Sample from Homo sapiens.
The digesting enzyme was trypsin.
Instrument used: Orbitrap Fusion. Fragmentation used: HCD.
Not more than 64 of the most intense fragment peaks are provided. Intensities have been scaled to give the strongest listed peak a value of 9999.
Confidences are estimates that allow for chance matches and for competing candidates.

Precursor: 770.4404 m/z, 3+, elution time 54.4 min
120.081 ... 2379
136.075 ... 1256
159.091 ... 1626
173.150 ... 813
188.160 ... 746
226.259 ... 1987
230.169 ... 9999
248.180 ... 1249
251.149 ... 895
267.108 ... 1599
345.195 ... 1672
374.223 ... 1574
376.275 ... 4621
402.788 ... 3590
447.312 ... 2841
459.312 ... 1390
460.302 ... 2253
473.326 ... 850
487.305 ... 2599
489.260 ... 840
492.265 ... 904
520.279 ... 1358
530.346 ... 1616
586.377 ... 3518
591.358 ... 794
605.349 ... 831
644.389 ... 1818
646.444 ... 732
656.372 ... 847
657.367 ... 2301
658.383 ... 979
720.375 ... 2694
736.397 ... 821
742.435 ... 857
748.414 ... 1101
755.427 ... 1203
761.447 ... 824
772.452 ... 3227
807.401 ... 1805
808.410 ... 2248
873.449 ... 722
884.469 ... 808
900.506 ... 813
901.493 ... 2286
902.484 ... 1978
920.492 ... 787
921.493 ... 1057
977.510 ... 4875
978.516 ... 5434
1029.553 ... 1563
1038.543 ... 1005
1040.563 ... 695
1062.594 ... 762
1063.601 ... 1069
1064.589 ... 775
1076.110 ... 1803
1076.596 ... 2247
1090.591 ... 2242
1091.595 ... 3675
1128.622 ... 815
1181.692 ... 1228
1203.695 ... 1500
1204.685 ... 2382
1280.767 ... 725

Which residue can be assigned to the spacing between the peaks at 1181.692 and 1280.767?
Difference 99.075, in line with valine (V) (residue mass 99.068).

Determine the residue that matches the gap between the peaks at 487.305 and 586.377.
Peak-to-peak difference 99.072; matches valine (V), residue mass 99.068.

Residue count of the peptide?
14 residues in total.

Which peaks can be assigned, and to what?
y1 +K[+229.1629] at 376.275, y2 +A at 447.312, y3 2+ +K[+229.1629] at 402.788, y4 2+ +D at 460.302, y6 +FD at 1181.692, y7 +V at 1280.767, b2 +[+229.1629]-GS at 374.223, b3 +I at 487.305, b4 +V at 586.377, b5 +W at 772.452, b6 +Q at 900.506, b7 +E at 1029.553, b8 +V at 1128.622, a3 at 459.312, immonium F at 120.081, immonium W at 159.091, tag ion at 230.169

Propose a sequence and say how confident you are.
* [+229.1629]-GSIVWQEVFDDK[+229.1629]AK[+229.1629] (prob. 99%)

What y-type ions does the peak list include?
y1, y2, y3, y4, y6 and y7.